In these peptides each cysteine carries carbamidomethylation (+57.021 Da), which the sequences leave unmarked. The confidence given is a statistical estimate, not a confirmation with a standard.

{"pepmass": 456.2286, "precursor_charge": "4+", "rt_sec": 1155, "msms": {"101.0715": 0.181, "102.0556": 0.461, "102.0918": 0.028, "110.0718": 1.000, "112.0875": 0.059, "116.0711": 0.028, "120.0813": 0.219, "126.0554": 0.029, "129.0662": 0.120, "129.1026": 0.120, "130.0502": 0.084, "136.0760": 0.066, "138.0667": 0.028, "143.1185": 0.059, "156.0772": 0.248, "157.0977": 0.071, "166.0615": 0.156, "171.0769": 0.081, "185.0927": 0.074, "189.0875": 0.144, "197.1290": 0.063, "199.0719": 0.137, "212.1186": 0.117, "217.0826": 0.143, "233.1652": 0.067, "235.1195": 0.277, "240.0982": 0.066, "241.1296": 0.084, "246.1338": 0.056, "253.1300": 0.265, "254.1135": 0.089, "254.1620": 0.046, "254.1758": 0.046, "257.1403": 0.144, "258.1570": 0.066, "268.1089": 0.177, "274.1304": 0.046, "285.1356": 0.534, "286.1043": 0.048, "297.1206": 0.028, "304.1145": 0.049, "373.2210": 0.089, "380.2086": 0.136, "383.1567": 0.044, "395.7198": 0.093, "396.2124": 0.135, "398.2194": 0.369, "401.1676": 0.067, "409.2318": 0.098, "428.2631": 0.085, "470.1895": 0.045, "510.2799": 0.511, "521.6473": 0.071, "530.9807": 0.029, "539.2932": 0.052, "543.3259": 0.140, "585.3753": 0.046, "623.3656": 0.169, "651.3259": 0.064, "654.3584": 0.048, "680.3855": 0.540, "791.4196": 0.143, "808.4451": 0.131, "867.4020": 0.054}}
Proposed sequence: LFHPSSESEQGLTRPH - very high, 99%
PTMs: none
Elemental formula: C79H120N24O26
Precursor error: +2.6 ppm
Explained intensity: 77%
From protein: Phospholipase D1 (PLD1, Q13393)
Residues the ladder does not order: L1-H3, P4-E9
Peak identities: 156.0772 (y(1)); 253.1300 (y(2)); 409.2318 (y(3)); 510.2799 (y(4)); 623.3656 (y(5)); 680.3855 (y(6)); 808.4451 (y(7)); 398.2194 (b(3)); 138.0667 (y(1)-18); 235.1195 (y(2)-18); 791.4196 (y(7)-17); 395.7198 (y(7)-18^2+); 396.2124 (y(7)-17^2+); 380.2086 (b(3)-18); 651.3259 (b(6)-18); 867.4020 (b(8)-18); 233.1652 (a(2)); 157.0977 (internal-PS-28); 185.0927 (internal-PS); 189.0875 (internal-SE-28); 199.0719 (internal-SE-18); 217.0826 (internal-SE); 254.1620 (internal-RP); 257.1403 (internal-FH-28); 258.1570 (internal-TR); 285.1356 (internal-FH); 286.1043 (internal-SSE-18); 304.1145 (internal-SSE); 401.1676 (internal-PSSE); 428.2631 (internal-GLTR); 101.0715 (immonium Q); 102.0556 (immonium E); 110.0718 (immonium H); 112.0875 (immonium R-17); 120.0813 (immonium F)

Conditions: Sample source (organism): Homo sapiens. Recorded for this sample: strain: EBV-transformed B-lymphoblastoid cell line; material: cells; medium: RPMI with 10% fetal calf serum; extract: HLA-DQ bound peptides, anti-DQ affinity purification and acid elution; method: nano-LC C18, Q Exactive data-dependent acquisition, positive mode. The data were collected using HCD fragmentation.